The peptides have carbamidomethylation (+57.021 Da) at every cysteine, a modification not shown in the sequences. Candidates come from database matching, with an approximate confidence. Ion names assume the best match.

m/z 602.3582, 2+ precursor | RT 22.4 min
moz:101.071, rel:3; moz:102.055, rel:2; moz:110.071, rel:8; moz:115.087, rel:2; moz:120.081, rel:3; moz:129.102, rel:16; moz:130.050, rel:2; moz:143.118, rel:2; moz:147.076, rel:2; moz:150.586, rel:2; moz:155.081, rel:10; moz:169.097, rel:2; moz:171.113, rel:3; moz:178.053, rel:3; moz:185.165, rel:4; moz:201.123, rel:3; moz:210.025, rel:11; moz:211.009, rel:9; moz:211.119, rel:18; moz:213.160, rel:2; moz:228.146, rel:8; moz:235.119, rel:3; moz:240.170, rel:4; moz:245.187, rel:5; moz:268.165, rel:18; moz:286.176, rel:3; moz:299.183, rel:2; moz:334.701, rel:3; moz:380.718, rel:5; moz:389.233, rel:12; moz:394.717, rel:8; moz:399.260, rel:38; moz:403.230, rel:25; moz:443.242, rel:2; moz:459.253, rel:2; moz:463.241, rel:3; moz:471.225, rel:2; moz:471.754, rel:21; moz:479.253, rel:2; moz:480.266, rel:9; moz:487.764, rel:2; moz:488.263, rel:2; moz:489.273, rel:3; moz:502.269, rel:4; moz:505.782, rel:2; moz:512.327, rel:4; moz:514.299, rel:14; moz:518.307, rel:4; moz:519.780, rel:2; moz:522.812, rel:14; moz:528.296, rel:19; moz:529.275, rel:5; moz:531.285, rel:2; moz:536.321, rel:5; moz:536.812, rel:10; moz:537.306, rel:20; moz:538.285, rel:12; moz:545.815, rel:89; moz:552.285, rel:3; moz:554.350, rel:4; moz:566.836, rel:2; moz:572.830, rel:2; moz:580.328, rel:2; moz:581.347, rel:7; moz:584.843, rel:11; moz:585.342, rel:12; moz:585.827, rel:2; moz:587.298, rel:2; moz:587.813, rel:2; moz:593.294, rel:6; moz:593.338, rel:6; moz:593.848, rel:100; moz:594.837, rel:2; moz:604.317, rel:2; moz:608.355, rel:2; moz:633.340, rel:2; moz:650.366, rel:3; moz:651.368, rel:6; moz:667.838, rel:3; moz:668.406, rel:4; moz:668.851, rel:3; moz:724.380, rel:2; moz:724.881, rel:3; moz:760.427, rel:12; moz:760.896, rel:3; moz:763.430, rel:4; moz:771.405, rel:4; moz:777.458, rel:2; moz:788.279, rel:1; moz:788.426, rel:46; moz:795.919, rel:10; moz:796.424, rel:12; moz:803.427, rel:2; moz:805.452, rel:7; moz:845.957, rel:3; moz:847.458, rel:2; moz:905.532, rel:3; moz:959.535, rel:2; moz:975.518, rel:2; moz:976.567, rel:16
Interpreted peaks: 245.19 (y2 +LL) | 399.26 (y4 +PG) | 536.32 (y5 +H) | 650.37 (y6 +N) | 905.53 (y8 +VR) | 976.57 (y9 +A) | 566.84 (y10^2+ +R) | 228.15 (b2 +AR) | 299.18 (b3 +A) | 554.35 (b5 +VR) | 668.41 (b6 +N) | 334.70 (b6^2+) | 805.45 (b7 +H) | 403.23 (b7^2+) | 959.54 (b9 +PG) | 480.27 (b9^2+) | 536.81 (b10^2+ +L) | 633.34 (y6-17) | 211.12 (b2-17) | 651.37 (b6-17) | 788.43 (b7-17) | 394.72 (b7-17^2+) | 443.24 (b8-17^2+) | 471.75 (b9-17^2+) | 528.30 (b10-17^2+) | 777.46 (a7) | 593.85 (prec-17^2+) | 143.12 (int. AV-28) | 155.08 (int. PG) | 171.11 (int. AV) | 235.12 (int. HP) | 268.17 (int. PGL) | 110.07 (imm H)
Proposed sequence: ARAVRNHPGLL (confident, 99%)
Formula: C52H90N20O13
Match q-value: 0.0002
Species: Homo sapiens
Observed mass: 1202.702 Da
Residues the ladder does not order: V4-R5, P8-G9

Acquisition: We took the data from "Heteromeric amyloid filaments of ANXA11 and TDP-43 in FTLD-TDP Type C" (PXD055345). The sample analysed here came from Homo sapiens. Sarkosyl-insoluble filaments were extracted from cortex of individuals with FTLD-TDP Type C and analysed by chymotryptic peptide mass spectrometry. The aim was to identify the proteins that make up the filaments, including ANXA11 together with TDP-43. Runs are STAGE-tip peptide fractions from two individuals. Sample conditions: material: prefrontal cortex, sarkosyl-insoluble filament extract; clinical group: FTLD-TDP type C; extract: sarkosyl-insoluble, chymotrypsin digest; fraction: 1. Cleavage enzyme: chymotrypsin. Peptides were fragmented with HCD and the spectra were recorded on Q Exactive Plus.